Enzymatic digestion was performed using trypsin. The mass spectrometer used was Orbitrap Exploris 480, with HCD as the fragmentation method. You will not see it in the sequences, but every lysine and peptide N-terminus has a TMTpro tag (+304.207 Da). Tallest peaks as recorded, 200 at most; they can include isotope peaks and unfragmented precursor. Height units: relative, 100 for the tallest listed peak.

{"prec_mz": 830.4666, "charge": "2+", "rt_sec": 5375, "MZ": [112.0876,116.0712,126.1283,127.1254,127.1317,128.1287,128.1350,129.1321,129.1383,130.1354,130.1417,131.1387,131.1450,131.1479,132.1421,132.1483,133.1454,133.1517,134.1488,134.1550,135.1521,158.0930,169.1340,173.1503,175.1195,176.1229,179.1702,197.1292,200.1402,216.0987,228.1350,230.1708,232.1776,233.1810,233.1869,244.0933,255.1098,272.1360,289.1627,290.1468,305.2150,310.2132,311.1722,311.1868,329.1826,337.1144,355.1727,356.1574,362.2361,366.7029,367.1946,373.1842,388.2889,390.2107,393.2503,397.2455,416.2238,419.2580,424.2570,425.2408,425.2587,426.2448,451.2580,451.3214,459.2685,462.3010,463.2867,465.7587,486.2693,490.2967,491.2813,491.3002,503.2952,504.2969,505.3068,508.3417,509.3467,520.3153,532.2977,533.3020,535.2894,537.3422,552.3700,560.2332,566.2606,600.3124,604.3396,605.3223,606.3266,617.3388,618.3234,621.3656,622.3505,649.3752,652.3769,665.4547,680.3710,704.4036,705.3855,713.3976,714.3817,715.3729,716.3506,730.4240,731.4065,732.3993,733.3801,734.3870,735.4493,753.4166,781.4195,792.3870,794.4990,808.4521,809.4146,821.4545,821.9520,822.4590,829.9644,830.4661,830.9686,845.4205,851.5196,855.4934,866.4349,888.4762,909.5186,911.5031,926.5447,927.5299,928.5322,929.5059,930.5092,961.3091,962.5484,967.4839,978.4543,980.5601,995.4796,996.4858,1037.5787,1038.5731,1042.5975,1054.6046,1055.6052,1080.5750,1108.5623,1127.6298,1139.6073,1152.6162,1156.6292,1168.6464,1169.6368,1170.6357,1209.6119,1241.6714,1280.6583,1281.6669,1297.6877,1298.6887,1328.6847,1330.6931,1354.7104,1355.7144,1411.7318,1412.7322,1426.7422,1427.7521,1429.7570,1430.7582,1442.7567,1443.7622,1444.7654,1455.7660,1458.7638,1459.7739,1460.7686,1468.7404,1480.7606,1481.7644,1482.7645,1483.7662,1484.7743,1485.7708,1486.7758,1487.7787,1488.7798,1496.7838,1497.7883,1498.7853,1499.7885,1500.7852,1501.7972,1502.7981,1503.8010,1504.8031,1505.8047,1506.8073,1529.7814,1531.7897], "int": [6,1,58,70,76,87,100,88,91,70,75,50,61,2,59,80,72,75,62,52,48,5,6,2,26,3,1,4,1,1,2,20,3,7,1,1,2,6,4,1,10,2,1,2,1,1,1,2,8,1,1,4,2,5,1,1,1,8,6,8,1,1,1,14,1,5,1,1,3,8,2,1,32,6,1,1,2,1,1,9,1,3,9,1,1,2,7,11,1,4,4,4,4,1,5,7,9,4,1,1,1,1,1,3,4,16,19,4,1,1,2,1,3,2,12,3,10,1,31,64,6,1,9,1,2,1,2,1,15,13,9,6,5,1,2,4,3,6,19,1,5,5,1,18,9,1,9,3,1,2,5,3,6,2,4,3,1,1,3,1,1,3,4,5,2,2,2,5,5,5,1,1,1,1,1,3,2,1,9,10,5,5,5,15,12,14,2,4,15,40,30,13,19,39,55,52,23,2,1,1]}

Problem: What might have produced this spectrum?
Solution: {"NNFEGEITK": 0.99}

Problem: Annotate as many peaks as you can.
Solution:
- y1, 451.3214
- y2, 552.3700
- y3, 665.4547
- y4, 794.4990
- y5, 851.5196
- y6, 980.5601
- y7, 1127.6298
- y8, 1241.6714
- b1, 419.2580
- b2, 533.3020
- b3, 680.3710
- b4, 809.4146
- b5, 866.4349
- b6, 995.4796
- b7, 1108.5623
- b8, 1209.6119
- y6-H2O, 962.5484
- b4-NH3, 792.3870
- b6-NH3, 978.4543
- a2, 505.3068
- a3, 652.3769
- a4, 781.4195
- a6, 967.4839
- a7, 1080.5750
- p-H2O 2+, 821.4545
- p-NH3 2+, 821.9520
- p 2+, 830.4661
- intact tag, 305.2150
- reporter, 126.1283
- reporter, 127.1254
- reporter, 127.1317
- reporter, 128.1287
- reporter, 128.1350
- reporter, 129.1321
- reporter, 129.1383
- reporter, 130.1354
- reporter, 130.1417
- reporter, 131.1387
- reporter, 131.1450
- reporter, 131.1479
- reporter, 132.1421
- reporter, 132.1483
- reporter, 133.1454
- reporter, 133.1517
- reporter, 134.1488
- reporter, 134.1550
- reporter, 135.1521
- p-NH3 2+ M+1, 822.4590
- p 2+ M+1, 830.9686
- b6 M+1, 996.4858

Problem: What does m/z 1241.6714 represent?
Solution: mz=1241.6714; ion=y8; description=the last 8 residues (NFEGEITK), charge 1+